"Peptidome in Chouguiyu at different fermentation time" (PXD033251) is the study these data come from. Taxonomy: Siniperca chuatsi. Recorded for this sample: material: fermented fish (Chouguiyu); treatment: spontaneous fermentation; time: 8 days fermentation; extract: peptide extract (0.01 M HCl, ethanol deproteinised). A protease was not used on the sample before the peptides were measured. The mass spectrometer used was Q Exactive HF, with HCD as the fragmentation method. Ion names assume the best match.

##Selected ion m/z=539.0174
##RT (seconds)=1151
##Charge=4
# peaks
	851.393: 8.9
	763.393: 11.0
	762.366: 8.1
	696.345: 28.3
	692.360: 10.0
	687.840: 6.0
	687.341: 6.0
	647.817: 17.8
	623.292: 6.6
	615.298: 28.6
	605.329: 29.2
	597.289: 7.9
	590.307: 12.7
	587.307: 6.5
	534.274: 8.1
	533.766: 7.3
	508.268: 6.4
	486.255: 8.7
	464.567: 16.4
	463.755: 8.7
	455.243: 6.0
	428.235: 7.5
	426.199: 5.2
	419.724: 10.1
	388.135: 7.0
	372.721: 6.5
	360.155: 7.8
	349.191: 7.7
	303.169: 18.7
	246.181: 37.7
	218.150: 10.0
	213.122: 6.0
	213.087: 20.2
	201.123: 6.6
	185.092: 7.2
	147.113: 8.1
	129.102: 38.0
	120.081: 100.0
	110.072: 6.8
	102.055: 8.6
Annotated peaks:
m/z 120.081: Imm-F
m/z 129.102: y1-H2O
m/z 615.298: b5
m/z 696.345: y12 2+
m/z 213.087: internal-PD
m/z 647.817: y11 2+
m/z 464.567: y12 3+
m/z 590.307: y10 2+
m/z 218.150: y2
m/z 851.393: y7
m/z 486.255: b4
m/z 102.055: Imm-E
m/z 762.366: b6
m/z 147.113: y1
m/z 597.289: b5-H2O
m/z 360.155: internal-FPD
m/z 349.191: y3
m/z 533.766: y9 2+
m/z 185.092: internal-PD-CO
m/z 388.135: internal-EEE
m/z 110.072: Imm-H
m/z 201.123: y2-NH3
m/z 587.307: a5
m/z 687.840: y12-H2O 2+ M+1
m/z 687.341: y12-H2O 2+
m/z 426.199: y7 2+
Top hit: KVEEEFPDLSKHNNHMAK
Match confidence: near certain, 99%
Modified residues: none
Elemental formula: C93H145N27O30S
Error: +1.6 ppm
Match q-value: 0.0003
From protein: creatine kinase (C7ASM1)
Residues: 15-32
Measured neutral mass: 2152.040 Da
Order not fixed by the main ion series: K1-E4, S10-K11, H12-H15